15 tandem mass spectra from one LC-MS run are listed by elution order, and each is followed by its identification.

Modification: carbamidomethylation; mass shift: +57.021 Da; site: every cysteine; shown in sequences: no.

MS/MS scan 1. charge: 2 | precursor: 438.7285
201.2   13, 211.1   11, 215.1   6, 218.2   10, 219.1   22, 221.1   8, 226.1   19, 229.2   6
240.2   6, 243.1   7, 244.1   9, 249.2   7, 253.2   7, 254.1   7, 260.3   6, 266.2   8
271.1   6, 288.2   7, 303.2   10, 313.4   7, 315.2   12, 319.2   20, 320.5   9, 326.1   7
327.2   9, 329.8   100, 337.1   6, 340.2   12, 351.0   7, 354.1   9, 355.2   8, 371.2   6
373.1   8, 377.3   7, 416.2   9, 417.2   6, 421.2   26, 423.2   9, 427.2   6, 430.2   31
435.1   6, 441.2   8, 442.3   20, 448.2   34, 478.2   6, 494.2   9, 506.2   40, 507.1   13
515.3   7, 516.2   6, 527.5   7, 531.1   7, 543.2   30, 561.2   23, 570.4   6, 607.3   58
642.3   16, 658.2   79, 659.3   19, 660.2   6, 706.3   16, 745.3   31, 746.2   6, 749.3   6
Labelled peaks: 201.2 (y2-NH3 or b2-H2O) | 218.2 (y2) | 219.1 (b2) | 288.2 (a3) | 319.2 (y3) | 329.8 (y6++) | 448.2 (y4) | 561.2 (y5) | 658.2 (y6) | 745.3 (y7) | 746.2 (y7 M+1)
Top hit: MSPIETAK
Match confidence: 99%
Calculated monoisotopic mass: 875.4423 Da; Precursor error: +0.2 ppm; Bond coverage: 6 of 7; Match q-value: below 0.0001; Neutral mass: 875.442 Da

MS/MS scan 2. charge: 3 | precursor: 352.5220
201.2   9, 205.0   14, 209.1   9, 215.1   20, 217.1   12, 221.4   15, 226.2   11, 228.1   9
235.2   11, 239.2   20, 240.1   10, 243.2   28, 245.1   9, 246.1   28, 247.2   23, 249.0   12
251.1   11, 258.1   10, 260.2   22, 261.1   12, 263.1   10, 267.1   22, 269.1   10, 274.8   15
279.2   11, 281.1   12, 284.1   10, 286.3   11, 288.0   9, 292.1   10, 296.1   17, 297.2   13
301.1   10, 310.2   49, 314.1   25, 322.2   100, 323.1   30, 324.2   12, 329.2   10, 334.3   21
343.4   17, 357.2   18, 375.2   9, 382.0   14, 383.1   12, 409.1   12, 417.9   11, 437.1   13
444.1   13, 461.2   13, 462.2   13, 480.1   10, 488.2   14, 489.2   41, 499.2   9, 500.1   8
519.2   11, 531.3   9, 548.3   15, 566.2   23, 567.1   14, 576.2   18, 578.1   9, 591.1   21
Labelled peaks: 243.2 (b2) | 310.2 (y2) | 314.1 (b3) | 409.1 (y3) | 576.2 (b5)
Top hit: KNAFDAVYK
Match confidence: 95%
Calculated monoisotopic mass: 1054.5447 Da; Precursor error: -0.5 ppm; Bond coverage: 5 of 8; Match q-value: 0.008; Neutral mass: 1054.544 Da

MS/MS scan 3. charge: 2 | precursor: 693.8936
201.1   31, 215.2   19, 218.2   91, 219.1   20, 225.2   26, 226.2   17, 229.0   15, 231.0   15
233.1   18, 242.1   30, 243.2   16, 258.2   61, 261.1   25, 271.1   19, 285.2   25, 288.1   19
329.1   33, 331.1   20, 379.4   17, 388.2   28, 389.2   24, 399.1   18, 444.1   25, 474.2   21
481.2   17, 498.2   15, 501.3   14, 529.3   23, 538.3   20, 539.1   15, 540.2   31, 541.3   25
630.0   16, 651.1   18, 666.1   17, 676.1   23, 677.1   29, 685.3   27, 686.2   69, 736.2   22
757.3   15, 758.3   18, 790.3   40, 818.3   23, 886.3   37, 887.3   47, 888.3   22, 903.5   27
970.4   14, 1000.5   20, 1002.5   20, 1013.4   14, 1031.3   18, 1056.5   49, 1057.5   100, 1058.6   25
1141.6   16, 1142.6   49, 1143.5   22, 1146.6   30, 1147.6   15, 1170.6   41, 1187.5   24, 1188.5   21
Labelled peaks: 218.2 (y2) | 242.1 (a2) | 331.1 (y3) | 388.2 (y4) | 399.1 (b3) | 481.2 (b4-NH3) | 498.2 (b4) | 501.3 (y5) | 686.2 (b6) | 757.3 (b7) | 758.3 (y8) | 886.3 (b8) | 1056.5 (b10)
Top hit: IREVMGAELGIAK
Match confidence: 99%
Calculated monoisotopic mass: 1385.7701 Da; Precursor error: +1.9 ppm; Bond coverage: 9 of 12; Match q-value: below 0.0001; Neutral mass: 1385.773 Da

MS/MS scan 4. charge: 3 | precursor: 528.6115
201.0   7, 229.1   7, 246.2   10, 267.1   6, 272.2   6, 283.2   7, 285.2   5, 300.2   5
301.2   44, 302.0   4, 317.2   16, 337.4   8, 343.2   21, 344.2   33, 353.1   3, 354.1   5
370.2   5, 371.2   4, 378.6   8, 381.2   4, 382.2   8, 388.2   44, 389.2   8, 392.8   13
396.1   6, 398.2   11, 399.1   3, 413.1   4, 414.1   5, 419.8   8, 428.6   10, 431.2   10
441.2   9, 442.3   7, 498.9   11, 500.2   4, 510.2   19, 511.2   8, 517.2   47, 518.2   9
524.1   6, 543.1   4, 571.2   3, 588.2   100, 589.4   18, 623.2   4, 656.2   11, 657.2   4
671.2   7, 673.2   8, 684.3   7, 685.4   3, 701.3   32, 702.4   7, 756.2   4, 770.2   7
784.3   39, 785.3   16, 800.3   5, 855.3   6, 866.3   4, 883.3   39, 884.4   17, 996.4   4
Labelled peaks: 229.1 (y2-NH3) | 246.2 (y2) | 317.2 (y3) | 388.2 (y4) | 389.2 (y4 M+1) | 392.8 (b6++) | 398.2 (b3) | 399.1 (b3 M+1) | 498.9 (b8++) | 517.2 (y5) | 518.2 (y5 M+1) | 571.2 (y6-NH3) | 588.2 (y6) | 589.4 (y6 M+1) | 656.2 (b5) | 657.2 (b5 M+1) | 684.3 (y7-NH3) | 685.4 (y7-NH3 M+1) | 701.3 (y7) | 702.4 (y7 M+1) | 784.3 (b6) | 785.3 (b6 M+1) | 800.3 (y8) | 866.3 (b7-NH3) | 883.3 (b7) | 884.4 (b7 M+1) | 996.4 (b8)
Top hit: IFHEEQVLAEAAAR
Match confidence: 99%
Calculated monoisotopic mass: 1582.8104 Da; Precursor error: +1.5 ppm; Bond coverage: 9 of 13; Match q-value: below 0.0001; Neutral mass: 1582.813 Da

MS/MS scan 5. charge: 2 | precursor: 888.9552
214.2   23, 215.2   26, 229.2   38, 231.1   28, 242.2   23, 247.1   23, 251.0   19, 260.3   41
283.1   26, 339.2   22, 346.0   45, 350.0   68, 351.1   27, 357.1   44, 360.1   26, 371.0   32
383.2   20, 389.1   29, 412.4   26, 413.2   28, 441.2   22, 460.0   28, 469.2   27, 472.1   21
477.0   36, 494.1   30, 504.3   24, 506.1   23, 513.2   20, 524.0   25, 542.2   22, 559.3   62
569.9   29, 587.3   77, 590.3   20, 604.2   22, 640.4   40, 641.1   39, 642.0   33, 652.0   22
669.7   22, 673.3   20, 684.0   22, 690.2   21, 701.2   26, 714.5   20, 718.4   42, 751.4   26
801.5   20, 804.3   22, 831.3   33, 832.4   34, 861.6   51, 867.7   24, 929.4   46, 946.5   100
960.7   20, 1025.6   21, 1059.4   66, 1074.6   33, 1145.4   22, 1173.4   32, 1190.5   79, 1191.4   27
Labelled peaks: 214.2 (a2) | 242.2 (b2) | 260.3 (y2) | 339.2 (b3-H2O) | 357.1 (b3) | 389.1 (y3) | 559.3 (a5) | 587.3 (b5) | 604.2 (y5) | 690.2 (a6) | 701.2 (b6-NH3 or y6-NH3) | 718.4 (y6 or b6) | 831.3 (b7) | 832.4 (y7) | 946.5 (y8) | 1059.4 (y9) | 1173.4 (b10) | 1190.5 (y10) | 1191.4 (y10 M+1)
Top hit: KIDMVMINNNNTELK
Match confidence: 99%
Calculated monoisotopic mass: 1775.8910 Da; Precursor error: +2.7 ppm; Bond coverage: 9 of 14; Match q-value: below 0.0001; Neutral mass: 1775.896 Da

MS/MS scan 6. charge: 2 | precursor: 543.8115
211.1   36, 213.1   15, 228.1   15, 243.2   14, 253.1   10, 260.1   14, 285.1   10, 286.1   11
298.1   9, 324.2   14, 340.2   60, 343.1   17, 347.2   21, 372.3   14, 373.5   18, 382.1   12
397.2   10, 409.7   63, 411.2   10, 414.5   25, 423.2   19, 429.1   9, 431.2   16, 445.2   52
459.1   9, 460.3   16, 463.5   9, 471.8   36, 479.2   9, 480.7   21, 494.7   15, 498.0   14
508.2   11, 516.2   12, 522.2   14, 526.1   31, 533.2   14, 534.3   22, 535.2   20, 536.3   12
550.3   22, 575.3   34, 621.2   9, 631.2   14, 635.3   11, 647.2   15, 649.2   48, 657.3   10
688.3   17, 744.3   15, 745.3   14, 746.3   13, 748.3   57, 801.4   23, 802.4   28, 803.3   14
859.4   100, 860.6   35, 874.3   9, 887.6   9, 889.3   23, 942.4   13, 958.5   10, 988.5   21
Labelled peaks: 228.1 (b3) | 260.1 (y2) | 285.1 (b4) | 347.2 (y3) | 382.1 (b5-NH3) | 460.3 (y4) | 508.2 (y10++) | 575.3 (y5) | 688.3 (y6) | 802.4 (y7) | 803.3 (y7 M+1) | 859.4 (y8) | 860.6 (y8 M+1) | 958.5 (y9)
Top hit: AGVGNIDLSIK
Match confidence: 99%
Calculated monoisotopic mass: 1085.6081 Da; Precursor error: +0.3 ppm; Bond coverage: 9 of 10; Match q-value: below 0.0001; Neutral mass: 1085.608 Da

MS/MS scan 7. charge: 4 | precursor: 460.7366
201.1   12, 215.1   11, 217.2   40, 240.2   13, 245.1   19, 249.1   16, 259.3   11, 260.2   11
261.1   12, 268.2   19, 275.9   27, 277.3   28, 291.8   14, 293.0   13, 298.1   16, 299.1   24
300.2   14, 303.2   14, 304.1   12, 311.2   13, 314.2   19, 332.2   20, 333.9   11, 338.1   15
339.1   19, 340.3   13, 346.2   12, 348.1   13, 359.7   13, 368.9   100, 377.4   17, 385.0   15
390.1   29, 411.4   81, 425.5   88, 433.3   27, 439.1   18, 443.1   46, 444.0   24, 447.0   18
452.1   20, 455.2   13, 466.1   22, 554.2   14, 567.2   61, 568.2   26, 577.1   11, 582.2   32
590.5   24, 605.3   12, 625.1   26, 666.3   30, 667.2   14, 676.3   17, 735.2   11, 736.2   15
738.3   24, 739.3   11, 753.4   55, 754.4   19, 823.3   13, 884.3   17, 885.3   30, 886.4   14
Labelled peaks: 303.2 (y2) | 466.1 (y3) | 567.2 (y4) | 568.2 (y4 M+1) | 666.3 (y5) | 667.2 (y5 M+1) | 753.4 (y6) | 754.4 (y6 M+1) | 884.3 (y7) | 885.3 (y15++)
Top hit: AGLMHADIFMSVTYRK
Match confidence: 99%
Calculated monoisotopic mass: 1838.9171 Da; Precursor error: +0.1 ppm; Bond coverage: 7 of 15; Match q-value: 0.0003; Neutral mass: 1838.917 Da

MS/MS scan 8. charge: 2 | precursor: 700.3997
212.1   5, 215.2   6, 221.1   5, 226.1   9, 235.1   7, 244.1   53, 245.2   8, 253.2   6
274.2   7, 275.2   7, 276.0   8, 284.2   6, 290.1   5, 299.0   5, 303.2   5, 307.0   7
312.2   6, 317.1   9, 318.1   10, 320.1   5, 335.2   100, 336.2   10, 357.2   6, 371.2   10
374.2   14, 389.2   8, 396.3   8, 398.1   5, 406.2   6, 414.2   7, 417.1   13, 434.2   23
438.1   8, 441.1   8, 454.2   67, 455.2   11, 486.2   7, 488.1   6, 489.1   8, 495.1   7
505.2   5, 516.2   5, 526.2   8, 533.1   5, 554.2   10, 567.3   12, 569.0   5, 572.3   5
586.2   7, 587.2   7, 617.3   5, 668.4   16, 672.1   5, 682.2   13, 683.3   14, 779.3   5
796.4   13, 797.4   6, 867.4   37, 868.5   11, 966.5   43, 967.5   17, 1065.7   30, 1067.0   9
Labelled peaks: 226.1 (y2-H2O) | 244.1 (y2) | 307.0 (a3) | 317.1 (b3-H2O) | 318.1 (b3-NH3) | 335.2 (b3) | 357.2 (y3) | 406.2 (a4) | 417.1 (b4-NH3) | 434.2 (b4) | 454.2 (y4) | 455.2 (y4 M+1) | 505.2 (a5) | 516.2 (b5-NH3) | 567.3 (y5) | 586.2 (b6-H2O) | 587.2 (b6-NH3) | 668.4 (y6) | 796.4 (y7) | 797.4 (y7 M+1) | 867.4 (y8) | 868.5 (y8 M+1) | 966.5 (y9) | 967.5 (y9 M+1) | 1065.7 (y10)
Top hit: NGYVVAQTLPLPK
Match confidence: 99%
Calculated monoisotopic mass: 1398.7871 Da; Precursor error: -1.6 ppm; Bond coverage: 9 of 12; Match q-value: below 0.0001; Neutral mass: 1398.785 Da

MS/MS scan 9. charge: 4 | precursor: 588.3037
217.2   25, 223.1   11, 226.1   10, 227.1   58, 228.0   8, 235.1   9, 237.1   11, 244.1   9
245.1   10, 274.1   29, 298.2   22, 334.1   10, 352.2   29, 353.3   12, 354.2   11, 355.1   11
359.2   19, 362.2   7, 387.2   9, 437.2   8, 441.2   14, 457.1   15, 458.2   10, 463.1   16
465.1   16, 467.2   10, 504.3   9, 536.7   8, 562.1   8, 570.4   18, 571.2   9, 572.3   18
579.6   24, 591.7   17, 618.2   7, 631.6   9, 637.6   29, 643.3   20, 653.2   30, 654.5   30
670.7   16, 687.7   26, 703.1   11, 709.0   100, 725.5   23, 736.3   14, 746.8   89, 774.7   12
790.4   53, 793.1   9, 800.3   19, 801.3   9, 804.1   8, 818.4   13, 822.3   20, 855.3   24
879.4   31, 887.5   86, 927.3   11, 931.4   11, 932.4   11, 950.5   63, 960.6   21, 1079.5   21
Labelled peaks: 227.1 (b2) | 441.2 (y3 or b4) | 653.2 (y5) | 709.0 (y19+++) | 746.8 (y20+++) | 774.7 (y14++) | 800.3 (y6) | 801.3 (y6 M+1) | 931.4 (b9)
Top hit: LLDVHPQGAISFSGKFPDM[Oxidation]FK
Match confidence: 99%
Calculated monoisotopic mass: 2349.1827 Da; Precursor error: +1.3 ppm; Bond coverage: 6 of 20; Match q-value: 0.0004; Neutral mass: 2349.186 Da

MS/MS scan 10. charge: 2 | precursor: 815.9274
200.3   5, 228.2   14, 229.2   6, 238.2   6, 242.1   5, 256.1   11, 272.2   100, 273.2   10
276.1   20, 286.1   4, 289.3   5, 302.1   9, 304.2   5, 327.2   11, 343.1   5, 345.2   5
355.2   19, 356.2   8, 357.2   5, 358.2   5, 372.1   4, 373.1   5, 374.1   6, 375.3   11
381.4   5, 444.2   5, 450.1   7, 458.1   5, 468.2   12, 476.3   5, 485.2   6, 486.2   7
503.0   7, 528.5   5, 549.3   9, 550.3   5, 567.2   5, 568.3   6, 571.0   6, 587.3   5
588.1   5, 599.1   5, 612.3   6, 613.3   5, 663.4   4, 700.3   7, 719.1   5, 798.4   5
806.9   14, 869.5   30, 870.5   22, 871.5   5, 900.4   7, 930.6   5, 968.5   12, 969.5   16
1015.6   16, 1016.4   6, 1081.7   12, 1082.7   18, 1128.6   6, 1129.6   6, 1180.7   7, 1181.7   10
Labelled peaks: 200.3 (a2) | 228.2 (b2) | 272.2 (y2) | 375.3 (b3) | 485.2 (b4-H2O) | 486.2 (b4-NH3) | 587.3 (y5) | 806.9 (precursor-H2O++) | 1015.6 (y9) | 1016.4 (y9 M+1) | 1128.6 (y10)
Top hit: QVFQIDAEIVTDPR
Match confidence: 98%
Calculated monoisotopic mass: 1629.8362 Da; Precursor error: +2.5 ppm; Bond coverage: 6 of 13; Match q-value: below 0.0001; Neutral mass: 1629.840 Da

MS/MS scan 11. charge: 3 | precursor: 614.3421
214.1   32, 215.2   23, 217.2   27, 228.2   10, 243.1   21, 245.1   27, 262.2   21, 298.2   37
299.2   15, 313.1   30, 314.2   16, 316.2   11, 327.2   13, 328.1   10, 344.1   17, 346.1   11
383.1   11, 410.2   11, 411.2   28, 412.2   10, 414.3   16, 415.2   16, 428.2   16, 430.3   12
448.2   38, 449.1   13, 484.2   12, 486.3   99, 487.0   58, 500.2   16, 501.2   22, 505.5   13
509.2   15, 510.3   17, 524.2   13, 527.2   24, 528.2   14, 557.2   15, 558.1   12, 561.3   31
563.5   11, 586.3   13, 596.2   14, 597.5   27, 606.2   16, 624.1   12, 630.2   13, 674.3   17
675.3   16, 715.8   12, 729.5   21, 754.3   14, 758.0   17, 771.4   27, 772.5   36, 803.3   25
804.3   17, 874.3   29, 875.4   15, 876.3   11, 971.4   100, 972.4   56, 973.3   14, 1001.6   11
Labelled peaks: 214.1 (b2) | 262.2 (y2) | 313.1 (b3) | 448.2 (y4) | 449.1 (y4 M+1) | 484.2 (b9++) | 486.3 (y9++) | 561.3 (y5) | 674.3 (y6) | 771.4 (b7) | 803.3 (y7) | 971.4 (y9) | 972.4 (y9 M+1)
Top hit: VNVLTPFVPAELIGEDK
Match confidence: 99%
Calculated monoisotopic mass: 1839.9982 Da; Precursor error: +3.4 ppm; Bond coverage: 10 of 16; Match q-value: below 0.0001; Neutral mass: 1840.004 Da

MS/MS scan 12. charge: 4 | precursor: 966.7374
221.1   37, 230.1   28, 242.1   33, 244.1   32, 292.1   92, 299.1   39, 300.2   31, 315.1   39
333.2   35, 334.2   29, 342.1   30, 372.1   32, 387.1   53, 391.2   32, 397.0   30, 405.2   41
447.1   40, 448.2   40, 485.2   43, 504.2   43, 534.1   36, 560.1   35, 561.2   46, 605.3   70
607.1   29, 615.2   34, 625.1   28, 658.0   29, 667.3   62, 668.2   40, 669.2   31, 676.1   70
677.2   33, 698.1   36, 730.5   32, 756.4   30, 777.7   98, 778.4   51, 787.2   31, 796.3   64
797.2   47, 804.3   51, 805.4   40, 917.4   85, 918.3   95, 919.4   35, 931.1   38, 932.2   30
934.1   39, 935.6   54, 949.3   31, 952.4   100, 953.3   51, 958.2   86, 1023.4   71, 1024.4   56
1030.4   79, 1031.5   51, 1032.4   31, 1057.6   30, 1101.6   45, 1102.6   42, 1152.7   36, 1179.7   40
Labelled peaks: 397.0 (b4-NH3) | 485.2 (b5) | 504.2 (y4) | 667.3 (y5) | 796.3 (y6) | 952.4 (y8) | 953.3 (y8 M+1) | 1023.4 (y9) | 1024.4 (y9 M+1)
Top hit: AIDNAFALDM[Oxidation]ALGGSTNTVLHTLALANEAGVEYSLER
Match confidence: 90%
Calculated monoisotopic mass: 3862.9047 Da; Precursor error: +4.1 ppm; Bond coverage: 6 of 36; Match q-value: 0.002; Neutral mass: 3862.920 Da

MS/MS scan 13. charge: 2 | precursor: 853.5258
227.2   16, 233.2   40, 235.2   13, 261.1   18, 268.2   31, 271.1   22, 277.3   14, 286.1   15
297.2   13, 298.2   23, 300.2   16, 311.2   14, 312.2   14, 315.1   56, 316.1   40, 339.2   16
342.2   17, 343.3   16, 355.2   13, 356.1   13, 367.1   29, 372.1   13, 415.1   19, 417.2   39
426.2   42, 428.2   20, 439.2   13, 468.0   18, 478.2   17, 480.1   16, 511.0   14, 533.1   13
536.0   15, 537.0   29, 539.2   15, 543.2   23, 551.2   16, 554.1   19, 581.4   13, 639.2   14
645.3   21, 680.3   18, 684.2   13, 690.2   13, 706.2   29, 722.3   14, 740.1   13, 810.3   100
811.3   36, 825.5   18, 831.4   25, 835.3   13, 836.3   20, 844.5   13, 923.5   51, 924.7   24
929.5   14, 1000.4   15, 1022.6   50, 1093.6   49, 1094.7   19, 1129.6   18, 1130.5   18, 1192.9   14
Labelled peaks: 271.1 (y2-NH3) | 417.2 (b4) | 645.3 (y13++) | 810.3 (y8) | 811.3 (y8 M+1) | 844.5 (precursor-H2O++) | 923.5 (y9) | 924.7 (y9 M+1) | 1022.6 (y10) | 1093.6 (y11) | 1094.7 (y11 M+1) | 1192.9 (y12)
Top hit: ALMTPVAVLPAAGLLLR
Match confidence: 90%
Calculated monoisotopic mass: 1705.0324 Da; Precursor error: +2.7 ppm; Bond coverage: 6 of 16; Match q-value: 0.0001; Neutral mass: 1705.037 Da

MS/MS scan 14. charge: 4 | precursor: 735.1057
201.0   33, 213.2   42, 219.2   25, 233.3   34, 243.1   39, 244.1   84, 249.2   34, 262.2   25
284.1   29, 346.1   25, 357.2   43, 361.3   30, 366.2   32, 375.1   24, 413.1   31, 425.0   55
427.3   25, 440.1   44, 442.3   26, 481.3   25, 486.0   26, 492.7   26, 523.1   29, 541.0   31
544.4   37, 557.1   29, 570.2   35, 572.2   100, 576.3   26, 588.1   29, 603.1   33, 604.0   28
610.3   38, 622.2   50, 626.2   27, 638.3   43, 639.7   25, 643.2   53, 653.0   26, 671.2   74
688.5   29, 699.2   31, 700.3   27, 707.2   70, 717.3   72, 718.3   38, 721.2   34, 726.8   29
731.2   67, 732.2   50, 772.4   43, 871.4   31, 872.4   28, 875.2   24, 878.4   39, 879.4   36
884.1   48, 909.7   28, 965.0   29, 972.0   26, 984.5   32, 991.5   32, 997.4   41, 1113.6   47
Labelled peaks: 243.1 (b2) | 721.2 (b6) | 726.8 (y12++) | 878.4 (y7) | 884.1 (b7) | 965.0 (b16-H2O++) | 991.5 (y8) | 997.4 (b8)
Top hit: IEESDM[Oxidation]YLYPDLNTFVIFPWTAEK
Match confidence: 90%
Calculated monoisotopic mass: 2936.3830 Da; Precursor error: +3.6 ppm; Bond coverage: 7 of 23; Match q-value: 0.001; Neutral mass: 2936.394 Da

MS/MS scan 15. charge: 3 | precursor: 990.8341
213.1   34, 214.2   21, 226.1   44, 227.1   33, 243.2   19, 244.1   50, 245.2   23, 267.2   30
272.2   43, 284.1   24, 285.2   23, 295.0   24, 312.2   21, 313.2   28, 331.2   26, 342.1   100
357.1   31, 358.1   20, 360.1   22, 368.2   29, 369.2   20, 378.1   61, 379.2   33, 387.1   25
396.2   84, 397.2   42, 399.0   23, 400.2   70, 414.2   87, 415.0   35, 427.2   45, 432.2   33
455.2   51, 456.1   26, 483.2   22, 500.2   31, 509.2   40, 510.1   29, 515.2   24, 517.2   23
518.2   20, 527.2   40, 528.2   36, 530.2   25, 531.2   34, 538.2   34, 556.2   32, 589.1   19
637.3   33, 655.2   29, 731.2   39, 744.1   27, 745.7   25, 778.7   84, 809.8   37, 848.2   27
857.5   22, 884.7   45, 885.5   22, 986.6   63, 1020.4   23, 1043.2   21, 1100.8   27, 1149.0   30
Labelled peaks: 226.1 (b2-H2O) | 244.1 (b2) | 272.2 (y2) | 313.2 (b3-H2O) | 331.2 (b3) | 400.2 (y3) | 414.2 (b4-H2O) | 432.2 (b4) | 515.2 (y4) | 809.8 (y21+++) | 857.5 (y7) | 986.6 (y8) | 1043.2 (y18++) | 1100.8 (y19++)
Top hit: ENSTLPEDITVSLDVIEEELTQDKPR
Match confidence: 90%
Calculated monoisotopic mass: 2969.4717 Da; Precursor error: +2.9 ppm; Bond coverage: 11 of 25; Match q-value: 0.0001; Neutral mass: 2969.480 Da

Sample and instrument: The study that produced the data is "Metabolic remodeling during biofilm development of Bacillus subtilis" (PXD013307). Species sampled: Bacillus subtilis subsp. subtilis NCIB 3610 = ATCC 6051 = DSM 10. Recorded for this sample: strain: NCIB 3610; material: pellicle biofilm cells; time: 28 h. Proteolysis: trypsin. These are HCD spectra. The fragment scans are low resolution (about ±0.5 m/z).